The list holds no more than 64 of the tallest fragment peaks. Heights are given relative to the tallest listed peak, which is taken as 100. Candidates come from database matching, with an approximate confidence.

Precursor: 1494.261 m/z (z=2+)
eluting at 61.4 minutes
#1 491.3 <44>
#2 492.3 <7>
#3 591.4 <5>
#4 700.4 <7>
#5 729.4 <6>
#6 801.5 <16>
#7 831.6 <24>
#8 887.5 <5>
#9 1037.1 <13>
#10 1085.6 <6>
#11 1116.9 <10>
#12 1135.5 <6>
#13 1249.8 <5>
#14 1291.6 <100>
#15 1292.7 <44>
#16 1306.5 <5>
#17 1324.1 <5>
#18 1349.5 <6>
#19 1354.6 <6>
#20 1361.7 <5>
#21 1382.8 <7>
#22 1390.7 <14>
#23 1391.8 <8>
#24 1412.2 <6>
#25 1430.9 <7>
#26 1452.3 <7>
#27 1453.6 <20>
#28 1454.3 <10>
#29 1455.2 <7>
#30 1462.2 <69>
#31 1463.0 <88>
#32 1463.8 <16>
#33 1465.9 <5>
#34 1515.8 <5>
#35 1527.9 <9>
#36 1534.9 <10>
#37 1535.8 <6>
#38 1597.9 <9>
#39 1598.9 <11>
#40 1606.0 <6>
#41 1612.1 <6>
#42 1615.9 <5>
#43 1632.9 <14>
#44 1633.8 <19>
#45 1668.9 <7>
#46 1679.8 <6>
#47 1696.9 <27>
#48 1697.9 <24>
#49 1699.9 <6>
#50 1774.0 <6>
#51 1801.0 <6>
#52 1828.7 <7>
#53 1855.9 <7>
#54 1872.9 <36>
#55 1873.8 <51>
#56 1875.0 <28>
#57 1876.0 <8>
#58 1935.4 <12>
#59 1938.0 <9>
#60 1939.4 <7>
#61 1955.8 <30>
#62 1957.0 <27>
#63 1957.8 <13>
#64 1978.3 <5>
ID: LNDLNSVLVM(+15.99)PTFHVPFTDLQVPSC(+57.02)K
Reliability: 90%
Also possible: n/a
Formula: C134H211N33O40S2; Monoisotopic mass: 2986.4933 Da; Source protein: Apolipoprotein B-100 (APOB, P04114); Location: 3737-3762; Species: Homo sapiens
Interpreted peaks:
#1 491.3 <44> y4
#2 492.3 <7> y4 iso1
#3 591.4 <5> unknown
#4 700.4 <7> y6-H2O
#5 729.4 <6> unknown
#6 801.5 <16> unknown
#7 831.6 <24> y7
#8 887.5 <5> unknown
#9 1037.1 <13> unknown
#10 1085.6 <6> unknown
#11 1116.9 <10> y19²⁺
#12 1135.5 <6> unknown
#13 1249.8 <5> unknown
#14 1291.6 <100> y11
#15 1292.7 <44> y11 iso1
#16 1306.5 <5> unknown
#17 1324.1 <5> unknown
#18 1349.5 <6> unknown
#19 1354.6 <6> unknown
#20 1361.7 <5> unknown
#21 1382.8 <7> unknown
#22 1390.7 <14> y12
#23 1391.8 <8> y12 iso1
#24 1412.2 <6> unknown
#25 1430.9 <7> unknown
#26 1452.3 <7> unknown
#27 1453.6 <20> unknown
#28 1454.3 <10> unknown
#29 1455.2 <7> unknown
#30 1462.2 <69> unknown
#31 1463.0 <88> unknown
#32 1463.8 <16> unknown
#33 1465.9 <5> unknown
#34 1515.8 <5> unknown
#35 1527.9 <9> y13
#36 1534.9 <10> unknown
#37 1535.8 <6> unknown
#38 1597.9 <9> b14
#39 1598.9 <11> b14 iso1
#40 1606.0 <6> unknown
#41 1612.1 <6> unknown
#42 1615.9 <5> unknown
#43 1632.9 <14> unknown
#44 1633.8 <19> unknown
#45 1668.9 <7> a15
#46 1679.8 <6> b15-NH3
#47 1696.9 <27> b15
#48 1697.9 <24> b15 iso1
#49 1699.9 <6> unknown
#50 1774.0 <6> unknown
#51 1801.0 <6> unknown
#52 1828.7 <7> unknown
#53 1855.9 <7> y16-NH3
#54 1872.9 <36> y16
#55 1873.8 <51> y16 iso1
#56 1875.0 <28> unknown
#57 1876.0 <8> unknown
#58 1935.4 <12> unknown
#59 1938.0 <9> unknown
#60 1939.4 <7> unknown
#61 1955.8 <30> unknown
#62 1957.0 <27> unknown
#63 1957.8 <13> unknown
#64 1978.3 <5> unknown

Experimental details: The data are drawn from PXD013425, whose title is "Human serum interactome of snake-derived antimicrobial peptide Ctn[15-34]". The sample originates from Homo sapiens. The digestion used trypsin. Which instrument and fragmentation? LTQ Orbitrap Velos and CID. Fragments were measured at unit resolution, so match them within 0.5 m/z.